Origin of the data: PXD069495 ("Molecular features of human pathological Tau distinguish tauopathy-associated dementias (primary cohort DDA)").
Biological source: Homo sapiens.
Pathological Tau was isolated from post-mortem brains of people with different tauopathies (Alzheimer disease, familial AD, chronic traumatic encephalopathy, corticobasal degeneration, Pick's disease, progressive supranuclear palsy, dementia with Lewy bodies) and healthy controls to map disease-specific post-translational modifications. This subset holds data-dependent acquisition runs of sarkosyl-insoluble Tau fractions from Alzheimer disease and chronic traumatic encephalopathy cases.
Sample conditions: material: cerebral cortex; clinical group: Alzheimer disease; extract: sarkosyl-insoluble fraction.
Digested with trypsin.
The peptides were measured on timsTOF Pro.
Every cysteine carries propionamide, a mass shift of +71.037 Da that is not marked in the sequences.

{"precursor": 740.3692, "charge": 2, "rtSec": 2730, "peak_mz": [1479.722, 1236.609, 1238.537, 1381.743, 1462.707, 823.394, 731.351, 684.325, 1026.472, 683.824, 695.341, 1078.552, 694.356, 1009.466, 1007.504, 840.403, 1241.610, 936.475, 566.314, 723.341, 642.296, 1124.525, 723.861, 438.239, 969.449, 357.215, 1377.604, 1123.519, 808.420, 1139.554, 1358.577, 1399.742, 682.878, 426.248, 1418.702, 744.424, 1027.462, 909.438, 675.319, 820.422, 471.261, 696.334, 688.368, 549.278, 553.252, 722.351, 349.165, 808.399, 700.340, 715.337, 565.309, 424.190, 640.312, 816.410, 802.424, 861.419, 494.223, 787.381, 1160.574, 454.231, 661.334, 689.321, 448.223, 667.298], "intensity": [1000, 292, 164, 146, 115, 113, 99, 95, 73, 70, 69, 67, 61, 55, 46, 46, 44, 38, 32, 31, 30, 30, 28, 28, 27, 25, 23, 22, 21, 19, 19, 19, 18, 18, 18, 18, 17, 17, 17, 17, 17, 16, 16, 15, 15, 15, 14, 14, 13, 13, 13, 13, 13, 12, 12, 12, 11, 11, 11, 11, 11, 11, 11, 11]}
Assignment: DKPLGEGSFSICR - 99%
Mods: only the fixed ones; Molecular formula: C63H102N18O21S; Monoisotopic mass: 1478.7188 Da; Precursor mass error: +3.4 ppm; Backbone bonds with an ion: 7 of 12; Protein: Ribosomal protein S6 kinase alpha-5 (RPS6KA5, O75582); Organism: Homo sapiens
Peak identities:
m/z 349.17: y2
m/z 549.28: y4
m/z 840.40: y7
m/z 969.45: y8
m/z 1026.47: y9
m/z 1139.55: y10
m/z 1236.61: y11
m/z 1479.72: precursor